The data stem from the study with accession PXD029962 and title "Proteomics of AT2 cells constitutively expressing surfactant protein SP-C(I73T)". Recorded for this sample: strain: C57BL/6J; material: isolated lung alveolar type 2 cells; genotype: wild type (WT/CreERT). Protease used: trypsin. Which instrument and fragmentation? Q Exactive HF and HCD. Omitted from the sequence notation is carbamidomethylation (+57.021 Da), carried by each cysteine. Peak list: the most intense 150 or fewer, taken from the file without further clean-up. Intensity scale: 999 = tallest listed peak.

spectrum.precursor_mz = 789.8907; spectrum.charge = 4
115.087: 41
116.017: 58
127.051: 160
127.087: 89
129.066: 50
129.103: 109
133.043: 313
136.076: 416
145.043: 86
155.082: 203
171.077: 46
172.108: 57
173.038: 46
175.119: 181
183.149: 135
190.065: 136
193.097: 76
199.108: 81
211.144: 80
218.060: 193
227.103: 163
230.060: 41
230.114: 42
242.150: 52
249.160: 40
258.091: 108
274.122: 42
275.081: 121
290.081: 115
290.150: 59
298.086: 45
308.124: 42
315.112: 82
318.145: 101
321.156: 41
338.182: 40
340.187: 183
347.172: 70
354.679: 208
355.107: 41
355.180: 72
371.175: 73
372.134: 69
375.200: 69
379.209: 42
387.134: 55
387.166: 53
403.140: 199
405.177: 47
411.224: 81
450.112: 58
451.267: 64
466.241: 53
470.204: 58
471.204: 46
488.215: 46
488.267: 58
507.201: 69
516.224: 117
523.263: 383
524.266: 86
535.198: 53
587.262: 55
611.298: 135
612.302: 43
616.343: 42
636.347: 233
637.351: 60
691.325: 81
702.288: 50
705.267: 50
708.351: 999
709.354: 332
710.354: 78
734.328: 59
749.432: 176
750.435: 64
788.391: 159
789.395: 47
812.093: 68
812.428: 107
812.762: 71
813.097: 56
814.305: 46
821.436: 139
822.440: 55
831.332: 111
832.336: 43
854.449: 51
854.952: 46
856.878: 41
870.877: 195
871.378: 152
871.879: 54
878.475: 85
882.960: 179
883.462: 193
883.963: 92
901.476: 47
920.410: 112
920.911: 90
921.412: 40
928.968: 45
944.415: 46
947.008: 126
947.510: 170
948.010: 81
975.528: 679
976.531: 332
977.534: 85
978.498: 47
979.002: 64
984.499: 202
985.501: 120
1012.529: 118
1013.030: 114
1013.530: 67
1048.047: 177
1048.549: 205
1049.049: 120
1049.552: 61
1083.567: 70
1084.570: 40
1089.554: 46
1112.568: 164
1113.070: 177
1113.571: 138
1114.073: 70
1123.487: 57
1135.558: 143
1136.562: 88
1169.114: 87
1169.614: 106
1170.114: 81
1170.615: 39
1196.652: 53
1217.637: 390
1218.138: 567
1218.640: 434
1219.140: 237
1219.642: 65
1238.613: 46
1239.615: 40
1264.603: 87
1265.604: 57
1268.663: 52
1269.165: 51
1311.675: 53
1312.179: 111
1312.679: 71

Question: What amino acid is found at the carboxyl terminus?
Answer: That is arginine (R).

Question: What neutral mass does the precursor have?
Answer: 3155.534 Da, found by subtracting 1.00728 from the m/z and multiplying the difference by 4.

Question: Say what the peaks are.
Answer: y1 at 175.119, y2 at 338.182, y3 at 451.267, y4 at 611.298, y5 at 708.351, y5²⁺ at 354.679, y6 at 821.436, y6²⁺ at 411.224, y7 at 984.499, y8 at 1083.567, y9 at 1196.652, y13²⁺ at 854.449, y14²⁺ at 882.960, y15²⁺ at 947.008, y16²⁺ at 1012.529, y17²⁺ at 1048.047, y18²⁺ at 1112.568, y19²⁺ at 1169.114, y20²⁺ at 1217.637, y20³⁺ at 812.093, y22²⁺ at 1311.675, b2 at 218.060, b3 at 315.112, b4 at 372.134, b5 at 535.198, y2-NH3 at 321.156, y5-NH3 at 691.325, b7-H2O at 705.267, a1 at 133.043, a2 at 190.065, a5 at 507.201, int GP-CO at 127.087, int GP at 155.082, int PL-CO at 183.149, int TP at 199.108, int PL at 211.144, int PC at 258.091, int CI at 274.122, int GYS at 308.124, int PGY at 318.145, int PLE at 340.187, int LPC at 371.175, int PGYS at 405.177, immonium Y at 136.076, y5²⁺ M+1 at 355.180, y4 M+1 at 612.302, y5 M+1 at 709.354, y5 M+2 at 710.354, y20³⁺ M+1 at 812.428, y20³⁺ M+2 at 812.762, y20³⁺ M+3 at 813.097, y6 M+1 at 822.440, y13²⁺ M+1 at 854.952, y14²⁺ M+1 at 883.462, y14²⁺ M+2 at 883.963, y15²⁺ M+1 at 947.510, y15²⁺ M+2 at 948.010, y7 M+1 at 985.501, y16²⁺ M+1 at 1013.030, y16²⁺ M+2 at 1013.530, y17²⁺ M+1 at 1048.549, y17²⁺ M+2 at 1049.049, y17²⁺ M+3 at 1049.552, y8 M+1 at 1084.570, y18²⁺ M+1 at 1113.070, y18²⁺ M+2 at 1113.571, y18²⁺ M+3 at 1114.073, y19²⁺ M+1 at 1169.614, y19²⁺ M+2 at 1170.114, y19²⁺ M+3 at 1170.615, y20²⁺ M+1 at 1218.138, y20²⁺ M+2 at 1218.640, y20²⁺ M+3 at 1219.140, y22²⁺ M+1 at 1312.179, y22²⁺ M+2 at 1312.679

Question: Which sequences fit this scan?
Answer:
1. CGPGYSTPLEAMKGPREEIVYLPCIYR, high
Probable second peptide in the scan: CNQIADELCECPELLGSGFR, 3+, precursor 790.02. Ions: b2 at 275.081, y3 at 379.209, b3 at 403.140, y4 at 466.241, b4 at 516.224, y5 at 523.263, b5 at 587.262, y6 at 636.347, b6 at 702.288, y7 at 749.432, b7 at 831.332, y8 at 878.475, b8 at 944.415, y9 at 975.528, y10 at 1135.558, y11 at 1264.603